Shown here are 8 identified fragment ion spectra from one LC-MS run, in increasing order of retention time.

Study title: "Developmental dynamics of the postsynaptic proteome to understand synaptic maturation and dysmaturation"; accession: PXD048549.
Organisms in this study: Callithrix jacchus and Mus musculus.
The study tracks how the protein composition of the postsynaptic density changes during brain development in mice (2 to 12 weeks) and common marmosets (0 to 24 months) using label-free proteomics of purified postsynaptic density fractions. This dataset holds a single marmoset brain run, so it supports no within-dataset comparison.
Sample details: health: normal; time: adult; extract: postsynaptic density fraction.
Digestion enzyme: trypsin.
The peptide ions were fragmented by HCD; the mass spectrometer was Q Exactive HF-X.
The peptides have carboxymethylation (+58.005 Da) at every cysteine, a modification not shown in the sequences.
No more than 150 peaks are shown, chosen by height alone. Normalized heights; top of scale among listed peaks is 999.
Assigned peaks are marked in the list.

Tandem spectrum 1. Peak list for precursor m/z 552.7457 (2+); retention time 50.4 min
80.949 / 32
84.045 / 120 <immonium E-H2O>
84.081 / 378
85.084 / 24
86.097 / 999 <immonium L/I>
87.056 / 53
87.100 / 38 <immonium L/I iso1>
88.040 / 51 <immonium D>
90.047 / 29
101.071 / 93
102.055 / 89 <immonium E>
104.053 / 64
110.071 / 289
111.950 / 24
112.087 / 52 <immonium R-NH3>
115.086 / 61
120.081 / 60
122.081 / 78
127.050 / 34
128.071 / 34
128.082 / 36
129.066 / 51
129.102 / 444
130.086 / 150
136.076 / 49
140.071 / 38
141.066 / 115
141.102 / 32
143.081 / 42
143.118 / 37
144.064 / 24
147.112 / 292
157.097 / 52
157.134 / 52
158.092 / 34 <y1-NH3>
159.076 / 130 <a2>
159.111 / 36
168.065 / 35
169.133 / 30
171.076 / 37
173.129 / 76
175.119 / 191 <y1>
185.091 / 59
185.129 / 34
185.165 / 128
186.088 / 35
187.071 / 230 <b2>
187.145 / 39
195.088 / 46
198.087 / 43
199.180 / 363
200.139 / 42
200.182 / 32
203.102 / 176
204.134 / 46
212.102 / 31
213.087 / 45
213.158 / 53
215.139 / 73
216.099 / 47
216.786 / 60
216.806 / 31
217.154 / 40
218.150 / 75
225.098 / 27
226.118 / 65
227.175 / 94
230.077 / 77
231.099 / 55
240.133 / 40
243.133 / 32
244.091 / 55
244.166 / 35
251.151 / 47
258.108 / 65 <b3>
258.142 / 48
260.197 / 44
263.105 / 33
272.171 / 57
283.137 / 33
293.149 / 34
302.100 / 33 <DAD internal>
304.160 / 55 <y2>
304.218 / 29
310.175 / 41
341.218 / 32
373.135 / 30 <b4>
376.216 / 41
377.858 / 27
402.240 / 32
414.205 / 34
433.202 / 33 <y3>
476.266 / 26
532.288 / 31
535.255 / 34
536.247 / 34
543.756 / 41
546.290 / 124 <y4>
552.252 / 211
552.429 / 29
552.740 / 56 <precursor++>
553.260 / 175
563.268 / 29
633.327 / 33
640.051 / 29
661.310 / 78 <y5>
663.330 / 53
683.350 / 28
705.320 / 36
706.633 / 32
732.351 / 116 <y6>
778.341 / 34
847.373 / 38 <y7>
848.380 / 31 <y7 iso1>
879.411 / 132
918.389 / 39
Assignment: ADADADLEER
Reliability: confident
Alternatives: none found

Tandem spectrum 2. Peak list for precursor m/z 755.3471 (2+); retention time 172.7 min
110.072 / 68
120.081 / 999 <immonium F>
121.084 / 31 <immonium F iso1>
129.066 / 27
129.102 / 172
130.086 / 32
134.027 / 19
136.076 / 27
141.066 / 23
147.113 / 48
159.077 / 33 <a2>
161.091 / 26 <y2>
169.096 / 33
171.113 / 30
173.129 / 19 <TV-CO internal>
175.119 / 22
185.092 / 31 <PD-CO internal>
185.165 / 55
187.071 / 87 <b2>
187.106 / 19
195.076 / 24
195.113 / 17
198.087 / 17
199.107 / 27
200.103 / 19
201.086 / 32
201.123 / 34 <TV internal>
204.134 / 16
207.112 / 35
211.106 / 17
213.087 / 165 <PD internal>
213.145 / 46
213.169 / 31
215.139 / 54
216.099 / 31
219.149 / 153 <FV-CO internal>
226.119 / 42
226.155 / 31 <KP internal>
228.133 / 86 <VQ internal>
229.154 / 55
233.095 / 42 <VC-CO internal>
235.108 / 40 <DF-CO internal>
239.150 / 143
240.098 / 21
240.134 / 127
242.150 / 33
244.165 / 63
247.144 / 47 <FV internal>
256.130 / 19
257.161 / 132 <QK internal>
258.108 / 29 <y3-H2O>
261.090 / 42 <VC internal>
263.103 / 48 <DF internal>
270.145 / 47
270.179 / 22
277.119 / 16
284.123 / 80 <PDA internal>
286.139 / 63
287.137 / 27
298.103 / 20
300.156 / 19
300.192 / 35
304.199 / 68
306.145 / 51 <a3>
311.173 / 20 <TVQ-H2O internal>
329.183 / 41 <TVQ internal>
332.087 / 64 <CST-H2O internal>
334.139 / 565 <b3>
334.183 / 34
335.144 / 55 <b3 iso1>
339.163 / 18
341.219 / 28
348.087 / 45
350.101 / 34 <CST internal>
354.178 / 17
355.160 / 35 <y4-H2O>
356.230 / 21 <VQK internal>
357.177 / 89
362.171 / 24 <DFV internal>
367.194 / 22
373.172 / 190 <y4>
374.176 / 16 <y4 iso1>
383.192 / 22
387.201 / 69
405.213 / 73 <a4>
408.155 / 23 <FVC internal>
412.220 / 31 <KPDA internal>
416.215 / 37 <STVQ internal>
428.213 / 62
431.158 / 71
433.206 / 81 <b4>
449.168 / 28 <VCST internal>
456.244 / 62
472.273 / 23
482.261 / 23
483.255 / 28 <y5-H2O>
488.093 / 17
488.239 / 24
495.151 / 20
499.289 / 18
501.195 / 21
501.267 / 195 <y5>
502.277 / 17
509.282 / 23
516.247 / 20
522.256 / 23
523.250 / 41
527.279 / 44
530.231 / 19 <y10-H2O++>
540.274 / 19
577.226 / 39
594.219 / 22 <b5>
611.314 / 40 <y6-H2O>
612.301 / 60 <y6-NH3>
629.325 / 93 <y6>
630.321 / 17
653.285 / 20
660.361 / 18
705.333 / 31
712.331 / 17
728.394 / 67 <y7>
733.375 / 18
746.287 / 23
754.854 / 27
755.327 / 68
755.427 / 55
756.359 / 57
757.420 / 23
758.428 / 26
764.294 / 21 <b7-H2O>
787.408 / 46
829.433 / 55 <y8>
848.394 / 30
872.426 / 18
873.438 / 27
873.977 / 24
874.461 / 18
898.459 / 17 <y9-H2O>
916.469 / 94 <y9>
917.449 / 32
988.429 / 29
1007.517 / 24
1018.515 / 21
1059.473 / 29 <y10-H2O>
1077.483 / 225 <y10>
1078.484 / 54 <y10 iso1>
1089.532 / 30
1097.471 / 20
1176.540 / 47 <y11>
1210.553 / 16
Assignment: ADFVCSTVQKPDAA
Reliability: confident
Alternatives: none found

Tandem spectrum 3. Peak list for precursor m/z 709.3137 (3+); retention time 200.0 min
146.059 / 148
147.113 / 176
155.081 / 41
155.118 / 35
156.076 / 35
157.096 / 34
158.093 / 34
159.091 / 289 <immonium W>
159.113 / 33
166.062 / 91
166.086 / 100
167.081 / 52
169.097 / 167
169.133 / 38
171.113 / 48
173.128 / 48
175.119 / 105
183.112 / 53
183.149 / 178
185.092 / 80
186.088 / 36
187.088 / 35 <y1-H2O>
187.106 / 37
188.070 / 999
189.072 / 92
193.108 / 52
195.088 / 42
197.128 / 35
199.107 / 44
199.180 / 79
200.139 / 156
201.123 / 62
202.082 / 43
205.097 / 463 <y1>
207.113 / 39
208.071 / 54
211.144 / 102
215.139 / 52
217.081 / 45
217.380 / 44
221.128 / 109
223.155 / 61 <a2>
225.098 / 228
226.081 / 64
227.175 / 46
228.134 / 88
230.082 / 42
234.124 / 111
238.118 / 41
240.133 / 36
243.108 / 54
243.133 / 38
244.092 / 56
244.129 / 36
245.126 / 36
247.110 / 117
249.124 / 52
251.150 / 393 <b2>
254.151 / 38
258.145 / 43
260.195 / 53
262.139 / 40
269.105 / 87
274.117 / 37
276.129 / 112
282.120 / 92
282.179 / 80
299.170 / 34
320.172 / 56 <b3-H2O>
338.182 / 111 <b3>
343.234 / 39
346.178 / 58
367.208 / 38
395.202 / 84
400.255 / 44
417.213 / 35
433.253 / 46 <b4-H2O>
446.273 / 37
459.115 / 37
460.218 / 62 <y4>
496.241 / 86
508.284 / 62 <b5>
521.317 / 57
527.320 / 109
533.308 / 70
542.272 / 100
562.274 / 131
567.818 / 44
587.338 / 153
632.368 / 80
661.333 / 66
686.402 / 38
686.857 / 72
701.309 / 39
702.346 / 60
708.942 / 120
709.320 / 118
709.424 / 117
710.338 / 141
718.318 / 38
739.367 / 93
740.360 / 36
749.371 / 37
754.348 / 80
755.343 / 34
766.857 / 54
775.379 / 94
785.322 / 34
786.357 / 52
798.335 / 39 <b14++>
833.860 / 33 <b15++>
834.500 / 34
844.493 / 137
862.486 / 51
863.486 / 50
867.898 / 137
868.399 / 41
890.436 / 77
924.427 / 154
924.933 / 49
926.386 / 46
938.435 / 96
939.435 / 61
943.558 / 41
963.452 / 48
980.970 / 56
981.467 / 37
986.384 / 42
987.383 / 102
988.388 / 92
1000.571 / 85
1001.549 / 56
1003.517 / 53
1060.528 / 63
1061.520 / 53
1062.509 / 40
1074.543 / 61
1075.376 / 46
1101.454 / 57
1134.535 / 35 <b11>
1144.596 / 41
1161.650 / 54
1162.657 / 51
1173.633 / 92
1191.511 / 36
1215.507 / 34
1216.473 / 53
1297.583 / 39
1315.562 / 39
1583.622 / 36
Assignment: LHSLGPEDEGVYHCAPSAW
Reliability: probable
Alternatives: none found

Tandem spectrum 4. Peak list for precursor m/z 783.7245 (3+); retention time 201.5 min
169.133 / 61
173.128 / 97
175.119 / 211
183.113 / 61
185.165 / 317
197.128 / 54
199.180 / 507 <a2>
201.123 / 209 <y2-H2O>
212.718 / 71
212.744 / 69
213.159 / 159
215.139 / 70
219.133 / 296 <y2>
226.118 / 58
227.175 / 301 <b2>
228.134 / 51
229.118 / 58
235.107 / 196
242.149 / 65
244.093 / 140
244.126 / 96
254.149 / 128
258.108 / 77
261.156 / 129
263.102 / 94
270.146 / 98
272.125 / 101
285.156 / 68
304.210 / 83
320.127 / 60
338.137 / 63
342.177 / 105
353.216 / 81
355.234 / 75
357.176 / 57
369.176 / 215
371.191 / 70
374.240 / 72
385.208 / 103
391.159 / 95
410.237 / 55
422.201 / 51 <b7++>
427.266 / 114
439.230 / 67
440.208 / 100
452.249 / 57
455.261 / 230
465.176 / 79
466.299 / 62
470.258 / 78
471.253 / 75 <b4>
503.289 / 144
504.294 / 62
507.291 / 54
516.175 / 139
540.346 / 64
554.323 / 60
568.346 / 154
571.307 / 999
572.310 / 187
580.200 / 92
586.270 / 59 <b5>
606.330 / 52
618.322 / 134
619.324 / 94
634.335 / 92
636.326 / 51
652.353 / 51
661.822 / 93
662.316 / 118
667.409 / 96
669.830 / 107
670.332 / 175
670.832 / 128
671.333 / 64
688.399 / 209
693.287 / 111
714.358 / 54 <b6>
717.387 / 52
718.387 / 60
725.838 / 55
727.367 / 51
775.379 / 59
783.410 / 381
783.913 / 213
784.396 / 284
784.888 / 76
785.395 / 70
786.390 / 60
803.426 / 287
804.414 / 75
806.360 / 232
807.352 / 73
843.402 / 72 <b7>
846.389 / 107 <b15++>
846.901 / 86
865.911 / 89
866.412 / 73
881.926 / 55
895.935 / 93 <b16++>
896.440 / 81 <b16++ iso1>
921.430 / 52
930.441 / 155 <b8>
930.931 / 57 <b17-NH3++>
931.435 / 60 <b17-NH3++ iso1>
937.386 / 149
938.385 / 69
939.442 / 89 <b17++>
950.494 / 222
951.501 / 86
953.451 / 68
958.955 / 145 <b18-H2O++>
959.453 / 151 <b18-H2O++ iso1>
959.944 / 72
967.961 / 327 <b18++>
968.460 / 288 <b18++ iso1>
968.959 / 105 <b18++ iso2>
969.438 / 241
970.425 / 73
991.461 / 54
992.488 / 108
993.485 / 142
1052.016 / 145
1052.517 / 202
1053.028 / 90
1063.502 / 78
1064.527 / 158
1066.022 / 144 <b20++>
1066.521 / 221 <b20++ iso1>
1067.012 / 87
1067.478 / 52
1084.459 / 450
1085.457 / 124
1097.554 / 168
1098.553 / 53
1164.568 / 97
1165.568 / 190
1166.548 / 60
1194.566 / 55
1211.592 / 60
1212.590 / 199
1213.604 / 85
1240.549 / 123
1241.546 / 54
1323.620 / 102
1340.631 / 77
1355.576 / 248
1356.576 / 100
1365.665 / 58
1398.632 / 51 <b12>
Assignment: ILDEDKESTFGYVHGVSGPVVT
Reliability: probable
Alternatives: none found

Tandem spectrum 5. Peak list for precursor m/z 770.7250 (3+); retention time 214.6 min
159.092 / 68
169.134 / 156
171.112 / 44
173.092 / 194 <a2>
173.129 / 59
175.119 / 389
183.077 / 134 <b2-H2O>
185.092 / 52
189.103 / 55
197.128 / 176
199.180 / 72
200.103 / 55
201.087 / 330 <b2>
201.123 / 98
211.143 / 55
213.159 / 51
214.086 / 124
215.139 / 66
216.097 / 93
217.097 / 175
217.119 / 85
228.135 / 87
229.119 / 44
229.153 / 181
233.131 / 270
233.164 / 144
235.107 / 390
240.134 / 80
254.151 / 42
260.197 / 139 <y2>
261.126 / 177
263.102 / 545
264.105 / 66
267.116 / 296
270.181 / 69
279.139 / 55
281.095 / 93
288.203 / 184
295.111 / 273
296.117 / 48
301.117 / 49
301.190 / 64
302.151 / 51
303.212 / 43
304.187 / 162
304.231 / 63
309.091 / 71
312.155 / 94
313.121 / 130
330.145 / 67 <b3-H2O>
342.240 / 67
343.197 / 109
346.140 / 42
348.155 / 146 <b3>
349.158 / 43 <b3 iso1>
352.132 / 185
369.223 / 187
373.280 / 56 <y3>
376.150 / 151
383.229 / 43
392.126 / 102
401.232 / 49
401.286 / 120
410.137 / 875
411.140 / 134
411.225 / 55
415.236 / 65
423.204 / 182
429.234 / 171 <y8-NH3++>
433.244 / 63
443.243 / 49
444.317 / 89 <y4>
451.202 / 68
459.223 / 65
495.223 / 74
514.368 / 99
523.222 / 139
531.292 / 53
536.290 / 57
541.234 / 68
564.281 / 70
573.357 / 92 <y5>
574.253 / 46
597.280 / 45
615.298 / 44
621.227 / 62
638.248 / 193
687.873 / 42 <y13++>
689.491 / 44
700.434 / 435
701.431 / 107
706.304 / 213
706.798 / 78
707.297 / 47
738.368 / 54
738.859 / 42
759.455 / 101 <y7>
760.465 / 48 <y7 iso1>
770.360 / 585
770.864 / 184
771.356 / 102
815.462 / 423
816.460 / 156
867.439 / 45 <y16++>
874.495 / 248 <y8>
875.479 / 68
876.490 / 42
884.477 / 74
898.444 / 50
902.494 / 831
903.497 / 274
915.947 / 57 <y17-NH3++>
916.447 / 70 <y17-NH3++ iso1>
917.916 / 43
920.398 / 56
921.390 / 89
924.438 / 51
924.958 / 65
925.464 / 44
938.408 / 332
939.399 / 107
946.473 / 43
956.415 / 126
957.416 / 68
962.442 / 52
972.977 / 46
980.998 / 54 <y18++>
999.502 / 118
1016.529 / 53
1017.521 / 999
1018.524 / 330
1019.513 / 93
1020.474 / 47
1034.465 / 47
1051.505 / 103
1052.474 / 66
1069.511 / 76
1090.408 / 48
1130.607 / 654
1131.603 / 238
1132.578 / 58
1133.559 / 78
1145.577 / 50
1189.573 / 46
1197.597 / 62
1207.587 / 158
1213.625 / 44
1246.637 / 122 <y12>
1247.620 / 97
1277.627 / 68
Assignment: EAFLNTEEKGDSLDSVEALIK isolated at M+2
Reliability: probable
Alternatives: EAFLN(deam)TEEKGDSLDSVEALIK isolated at M+1, unlikely
Either deamidation, or the instrument picked a heavier isotope.

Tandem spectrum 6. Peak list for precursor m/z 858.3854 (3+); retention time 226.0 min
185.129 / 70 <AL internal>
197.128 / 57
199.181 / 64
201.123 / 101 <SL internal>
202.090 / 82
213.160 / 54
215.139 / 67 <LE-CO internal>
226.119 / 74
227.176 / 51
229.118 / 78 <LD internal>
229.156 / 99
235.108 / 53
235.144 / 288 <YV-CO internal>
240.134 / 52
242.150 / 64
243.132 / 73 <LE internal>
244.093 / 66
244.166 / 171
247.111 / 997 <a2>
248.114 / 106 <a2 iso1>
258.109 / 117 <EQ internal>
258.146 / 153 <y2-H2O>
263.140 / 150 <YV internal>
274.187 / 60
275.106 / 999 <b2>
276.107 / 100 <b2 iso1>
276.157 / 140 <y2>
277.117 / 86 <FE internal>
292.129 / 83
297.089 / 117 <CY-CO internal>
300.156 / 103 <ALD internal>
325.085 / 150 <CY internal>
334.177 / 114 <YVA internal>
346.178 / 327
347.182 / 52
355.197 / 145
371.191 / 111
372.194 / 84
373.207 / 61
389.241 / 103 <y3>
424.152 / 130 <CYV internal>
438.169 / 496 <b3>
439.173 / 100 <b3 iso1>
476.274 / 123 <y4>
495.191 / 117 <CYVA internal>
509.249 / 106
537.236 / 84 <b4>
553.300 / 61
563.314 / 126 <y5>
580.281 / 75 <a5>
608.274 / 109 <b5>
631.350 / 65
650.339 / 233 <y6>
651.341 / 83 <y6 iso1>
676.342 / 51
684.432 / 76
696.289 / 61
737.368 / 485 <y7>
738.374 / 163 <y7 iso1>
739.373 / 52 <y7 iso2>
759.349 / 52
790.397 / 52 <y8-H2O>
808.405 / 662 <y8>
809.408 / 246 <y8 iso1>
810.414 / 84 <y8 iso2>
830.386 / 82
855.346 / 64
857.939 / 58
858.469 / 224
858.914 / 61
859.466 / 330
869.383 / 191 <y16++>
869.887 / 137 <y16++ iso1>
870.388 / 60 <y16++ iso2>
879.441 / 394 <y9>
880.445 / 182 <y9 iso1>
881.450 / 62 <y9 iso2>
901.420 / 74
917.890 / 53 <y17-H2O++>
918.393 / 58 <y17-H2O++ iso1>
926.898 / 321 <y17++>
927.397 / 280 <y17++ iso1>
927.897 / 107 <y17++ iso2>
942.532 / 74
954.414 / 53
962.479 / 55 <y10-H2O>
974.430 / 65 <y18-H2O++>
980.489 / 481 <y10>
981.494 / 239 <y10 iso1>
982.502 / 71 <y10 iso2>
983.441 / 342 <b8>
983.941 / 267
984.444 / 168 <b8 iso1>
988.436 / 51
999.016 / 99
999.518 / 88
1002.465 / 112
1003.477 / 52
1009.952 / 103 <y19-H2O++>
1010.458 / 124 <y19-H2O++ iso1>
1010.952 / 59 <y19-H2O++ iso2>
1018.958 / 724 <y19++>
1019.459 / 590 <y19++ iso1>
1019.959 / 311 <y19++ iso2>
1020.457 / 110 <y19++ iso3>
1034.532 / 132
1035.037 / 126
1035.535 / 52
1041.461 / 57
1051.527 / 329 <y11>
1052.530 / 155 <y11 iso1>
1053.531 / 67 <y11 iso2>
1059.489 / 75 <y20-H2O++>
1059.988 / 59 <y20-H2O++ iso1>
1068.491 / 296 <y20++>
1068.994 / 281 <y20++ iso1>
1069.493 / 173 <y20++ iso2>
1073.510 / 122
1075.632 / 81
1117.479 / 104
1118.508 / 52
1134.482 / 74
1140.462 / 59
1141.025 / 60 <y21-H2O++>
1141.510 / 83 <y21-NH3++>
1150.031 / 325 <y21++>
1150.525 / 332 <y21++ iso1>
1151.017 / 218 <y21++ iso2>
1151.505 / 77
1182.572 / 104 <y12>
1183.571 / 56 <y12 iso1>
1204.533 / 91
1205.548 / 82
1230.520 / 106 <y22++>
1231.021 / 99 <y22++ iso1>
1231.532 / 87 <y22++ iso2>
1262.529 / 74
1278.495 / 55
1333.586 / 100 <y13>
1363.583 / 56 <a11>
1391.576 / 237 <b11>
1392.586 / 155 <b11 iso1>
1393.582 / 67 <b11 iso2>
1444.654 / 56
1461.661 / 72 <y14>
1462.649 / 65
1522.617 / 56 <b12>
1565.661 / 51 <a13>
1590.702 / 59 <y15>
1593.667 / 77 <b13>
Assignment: LCYVALDFEQEMATAASSSSLEK with a sodium ion in place of a proton (+21.982 Da) (unlocalised)
Reliability: probable
Alternatives: none found

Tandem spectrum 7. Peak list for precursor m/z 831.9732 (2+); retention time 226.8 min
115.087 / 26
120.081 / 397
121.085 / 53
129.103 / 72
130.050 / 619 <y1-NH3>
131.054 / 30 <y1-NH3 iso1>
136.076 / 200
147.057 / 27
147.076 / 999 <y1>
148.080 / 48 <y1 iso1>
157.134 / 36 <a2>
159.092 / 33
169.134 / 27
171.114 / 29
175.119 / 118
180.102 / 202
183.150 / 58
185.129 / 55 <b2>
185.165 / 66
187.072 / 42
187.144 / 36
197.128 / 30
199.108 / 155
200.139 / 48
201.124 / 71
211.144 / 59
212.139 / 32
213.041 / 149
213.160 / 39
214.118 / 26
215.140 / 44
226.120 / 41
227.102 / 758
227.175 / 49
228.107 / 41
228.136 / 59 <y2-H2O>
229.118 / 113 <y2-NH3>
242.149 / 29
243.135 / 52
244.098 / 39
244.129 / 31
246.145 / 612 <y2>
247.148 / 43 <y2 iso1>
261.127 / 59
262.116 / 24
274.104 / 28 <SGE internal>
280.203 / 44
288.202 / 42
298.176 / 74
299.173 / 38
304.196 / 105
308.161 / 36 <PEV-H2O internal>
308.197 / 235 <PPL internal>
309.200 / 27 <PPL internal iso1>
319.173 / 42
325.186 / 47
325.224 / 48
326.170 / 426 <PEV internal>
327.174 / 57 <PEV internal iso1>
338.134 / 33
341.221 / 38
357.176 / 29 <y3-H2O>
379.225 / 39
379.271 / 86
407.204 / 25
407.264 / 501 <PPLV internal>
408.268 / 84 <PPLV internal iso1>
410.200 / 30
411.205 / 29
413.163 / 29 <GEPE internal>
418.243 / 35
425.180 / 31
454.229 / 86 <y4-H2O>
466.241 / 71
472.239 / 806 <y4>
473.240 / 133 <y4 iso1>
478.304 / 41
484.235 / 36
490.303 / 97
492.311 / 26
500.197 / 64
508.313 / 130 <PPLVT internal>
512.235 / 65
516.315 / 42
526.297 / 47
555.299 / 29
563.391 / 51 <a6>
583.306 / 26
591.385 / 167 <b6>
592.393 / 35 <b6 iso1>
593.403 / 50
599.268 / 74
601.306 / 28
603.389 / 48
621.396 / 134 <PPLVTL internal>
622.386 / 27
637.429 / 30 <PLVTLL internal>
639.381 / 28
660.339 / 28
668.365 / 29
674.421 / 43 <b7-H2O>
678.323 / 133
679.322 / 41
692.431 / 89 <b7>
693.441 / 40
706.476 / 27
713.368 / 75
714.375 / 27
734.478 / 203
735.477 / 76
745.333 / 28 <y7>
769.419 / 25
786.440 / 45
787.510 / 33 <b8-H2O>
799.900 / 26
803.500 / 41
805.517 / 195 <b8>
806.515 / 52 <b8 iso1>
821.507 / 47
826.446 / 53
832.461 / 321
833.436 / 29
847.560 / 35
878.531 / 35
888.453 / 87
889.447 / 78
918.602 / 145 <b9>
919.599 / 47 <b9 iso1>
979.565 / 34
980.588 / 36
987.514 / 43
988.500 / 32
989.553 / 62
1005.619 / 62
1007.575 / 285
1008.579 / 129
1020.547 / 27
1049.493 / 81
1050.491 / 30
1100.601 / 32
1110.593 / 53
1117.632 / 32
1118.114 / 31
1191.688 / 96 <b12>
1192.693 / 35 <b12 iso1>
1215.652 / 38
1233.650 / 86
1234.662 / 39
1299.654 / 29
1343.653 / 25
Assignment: LAPPLVTLLSGEPEVQ
Reliability: confident
Alternatives: none found

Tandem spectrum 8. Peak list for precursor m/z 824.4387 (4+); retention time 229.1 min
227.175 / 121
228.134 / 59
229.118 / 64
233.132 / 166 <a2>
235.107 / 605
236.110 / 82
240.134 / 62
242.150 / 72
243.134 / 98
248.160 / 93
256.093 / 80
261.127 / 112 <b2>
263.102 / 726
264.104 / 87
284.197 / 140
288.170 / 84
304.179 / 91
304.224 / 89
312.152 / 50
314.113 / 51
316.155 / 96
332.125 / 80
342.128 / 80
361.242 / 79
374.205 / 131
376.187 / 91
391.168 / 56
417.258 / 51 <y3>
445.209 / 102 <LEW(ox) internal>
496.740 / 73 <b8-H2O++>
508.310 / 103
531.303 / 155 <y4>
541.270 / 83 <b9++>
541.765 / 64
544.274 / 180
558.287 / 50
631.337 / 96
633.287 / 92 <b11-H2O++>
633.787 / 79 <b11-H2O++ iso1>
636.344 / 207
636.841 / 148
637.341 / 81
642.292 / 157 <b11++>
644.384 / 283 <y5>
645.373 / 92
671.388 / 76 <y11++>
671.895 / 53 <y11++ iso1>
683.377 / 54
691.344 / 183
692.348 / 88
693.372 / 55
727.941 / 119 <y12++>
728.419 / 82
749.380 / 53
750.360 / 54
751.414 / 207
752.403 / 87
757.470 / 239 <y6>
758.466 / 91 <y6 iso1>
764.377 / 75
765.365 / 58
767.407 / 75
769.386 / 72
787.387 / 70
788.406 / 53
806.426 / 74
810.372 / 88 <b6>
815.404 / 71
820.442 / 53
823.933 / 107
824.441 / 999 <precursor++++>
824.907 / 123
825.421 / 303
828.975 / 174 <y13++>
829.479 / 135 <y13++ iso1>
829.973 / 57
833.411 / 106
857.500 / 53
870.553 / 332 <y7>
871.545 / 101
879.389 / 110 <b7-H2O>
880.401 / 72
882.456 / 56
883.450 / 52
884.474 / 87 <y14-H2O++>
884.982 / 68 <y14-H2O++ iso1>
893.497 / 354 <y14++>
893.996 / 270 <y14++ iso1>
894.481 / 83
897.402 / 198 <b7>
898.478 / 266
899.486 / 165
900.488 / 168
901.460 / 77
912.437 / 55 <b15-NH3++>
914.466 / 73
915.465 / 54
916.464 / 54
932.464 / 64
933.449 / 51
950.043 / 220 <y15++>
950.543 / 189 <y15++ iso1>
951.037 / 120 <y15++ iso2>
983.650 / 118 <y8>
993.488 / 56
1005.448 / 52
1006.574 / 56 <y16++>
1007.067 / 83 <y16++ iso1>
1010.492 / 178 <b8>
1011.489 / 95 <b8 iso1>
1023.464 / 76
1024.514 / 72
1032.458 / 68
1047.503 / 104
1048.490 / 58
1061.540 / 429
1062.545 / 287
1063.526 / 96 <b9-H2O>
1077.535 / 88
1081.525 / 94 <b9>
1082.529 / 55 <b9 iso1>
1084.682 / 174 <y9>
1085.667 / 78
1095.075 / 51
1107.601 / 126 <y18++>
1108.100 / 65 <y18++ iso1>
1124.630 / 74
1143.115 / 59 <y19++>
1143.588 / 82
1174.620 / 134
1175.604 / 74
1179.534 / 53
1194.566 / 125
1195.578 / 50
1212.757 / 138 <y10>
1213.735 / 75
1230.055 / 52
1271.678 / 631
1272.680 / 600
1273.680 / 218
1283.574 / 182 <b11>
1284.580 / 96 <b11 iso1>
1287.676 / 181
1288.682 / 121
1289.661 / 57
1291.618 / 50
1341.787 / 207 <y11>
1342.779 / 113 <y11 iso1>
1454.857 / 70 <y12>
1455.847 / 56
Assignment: M(ox)IEKYESLASDLLEW(ox)IEQTIIILNNRK
Reliability: probable
Alternatives: none found